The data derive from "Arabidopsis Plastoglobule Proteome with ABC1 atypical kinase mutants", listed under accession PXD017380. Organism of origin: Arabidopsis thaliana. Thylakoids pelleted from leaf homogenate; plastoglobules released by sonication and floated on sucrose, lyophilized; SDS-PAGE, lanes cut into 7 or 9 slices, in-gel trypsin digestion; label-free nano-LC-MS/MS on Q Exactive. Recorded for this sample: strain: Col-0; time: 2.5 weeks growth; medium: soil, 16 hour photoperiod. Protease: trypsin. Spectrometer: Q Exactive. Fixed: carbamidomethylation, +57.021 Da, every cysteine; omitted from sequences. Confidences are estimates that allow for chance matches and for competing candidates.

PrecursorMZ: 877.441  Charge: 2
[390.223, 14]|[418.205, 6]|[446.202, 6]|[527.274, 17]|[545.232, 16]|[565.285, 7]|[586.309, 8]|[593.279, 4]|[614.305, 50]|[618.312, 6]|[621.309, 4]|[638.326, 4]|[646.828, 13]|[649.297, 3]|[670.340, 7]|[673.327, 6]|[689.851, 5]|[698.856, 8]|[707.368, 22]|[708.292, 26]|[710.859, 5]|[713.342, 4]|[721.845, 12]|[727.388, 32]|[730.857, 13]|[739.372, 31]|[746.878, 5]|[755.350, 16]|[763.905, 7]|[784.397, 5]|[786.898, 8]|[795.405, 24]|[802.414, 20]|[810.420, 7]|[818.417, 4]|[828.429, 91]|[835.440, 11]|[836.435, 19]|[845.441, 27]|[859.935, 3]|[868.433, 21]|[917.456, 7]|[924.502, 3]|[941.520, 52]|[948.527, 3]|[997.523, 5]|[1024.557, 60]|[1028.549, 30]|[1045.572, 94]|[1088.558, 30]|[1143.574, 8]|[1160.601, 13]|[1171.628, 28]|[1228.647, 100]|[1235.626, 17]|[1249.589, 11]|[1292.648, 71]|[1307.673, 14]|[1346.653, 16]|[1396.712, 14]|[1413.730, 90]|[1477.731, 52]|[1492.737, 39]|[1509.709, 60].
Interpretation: YIGQGFM[+15.9949]ITLSHTNR (confidence 99%)
Modified residues: oxidation on M7 | Monoisotopic mass: 1752.8617 Da | Share of listed intensity explained: 61% | Bond coverage: 10 of 14 | Protein: NAD(P)H-quinone oxidoreductase subunit I, chloroplastic (ndhI, P56755) | Position in protein: 21-35 | Neutral mass: 1752.867 Da | Residues the ladder does not order: Y1-I2, H12-R15
Ions assigned: y4 527.274; y5 614.305; y10++ 618.312; y11++ 646.828; b6-NH3 649.297; y13-CH4SO++ 707.368; y12++ 710.859; y6 727.388; y13-NH3++ 730.857; y13++ 739.372; y14-H2O++ 786.898; y7-H2O 810.420; y7 828.429; precursor-CH4SO++ 845.441; precursor-H2O++ 868.433; y8-NH3 924.502; y8 941.520; y9-CH4SO 1024.557; y9 1088.558; y10-CH4SO 1171.628; y11-CH4SO 1228.647; y10 1235.626; y11 1292.648; b12-H2O 1346.653; y13-CH4SO 1413.730; y13 1477.731